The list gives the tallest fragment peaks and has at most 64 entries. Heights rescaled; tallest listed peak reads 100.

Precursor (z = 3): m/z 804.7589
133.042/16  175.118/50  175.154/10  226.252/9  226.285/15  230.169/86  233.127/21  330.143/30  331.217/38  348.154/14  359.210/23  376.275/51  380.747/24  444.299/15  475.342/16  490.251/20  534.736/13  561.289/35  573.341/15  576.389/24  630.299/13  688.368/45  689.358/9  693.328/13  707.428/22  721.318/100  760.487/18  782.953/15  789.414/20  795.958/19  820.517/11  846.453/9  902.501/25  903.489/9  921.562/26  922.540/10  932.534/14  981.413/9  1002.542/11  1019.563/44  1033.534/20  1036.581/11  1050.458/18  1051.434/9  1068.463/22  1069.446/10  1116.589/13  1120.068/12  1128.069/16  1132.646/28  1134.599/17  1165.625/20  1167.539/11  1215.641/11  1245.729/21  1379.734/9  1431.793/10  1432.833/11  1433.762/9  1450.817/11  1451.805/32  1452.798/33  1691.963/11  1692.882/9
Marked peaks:
- y1, 175.118
- y4, 760.487
- y4++, 380.747
- y6, 932.534
- y7, 1019.563
- y8, 1132.646
- y9, 1245.729
- y13, 1691.963
- b1, 359.210
- b2, 490.251
- b3, 561.289
- b4, 721.318
- b7, 1068.463
- b8, 1167.539
- y7-NH3, 1002.542
- b7-H2O, 1050.458
- a1, 331.217
- a4, 693.328
- int(PYS-H2O), 330.143
- int(PYS), 348.154
- imm(C(cam)), 133.042
- tag ion, 230.169
Best hit: (tmt)-EMAC(cam)PYSVLISGDIK(tmt)DR
Confidence: 99%
Next best: none found
Calculated mass: 2411.2594 Da | Mass error: -1.9 ppm | Intensity explained: 48% | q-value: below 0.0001 | Protein match: Protein FAM98B (FAM98B, Q52LJ0) | Residues: 90-106 | Taxon: Homo sapiens | Order not fixed by the main ion series: P5-S7, G12-D13, I14-D16

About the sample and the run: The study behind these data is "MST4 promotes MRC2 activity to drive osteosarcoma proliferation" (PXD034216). Material from Homo sapiens was analysed. Recorded for this sample: strain: SaOS-2; material: osteosarcoma cells; tmt mix: MST4 overexpression and empty vector control, three replicates each. Proteolysis: trypsin. Fragmentation by HCD; spectra measured on Orbitrap Fusion.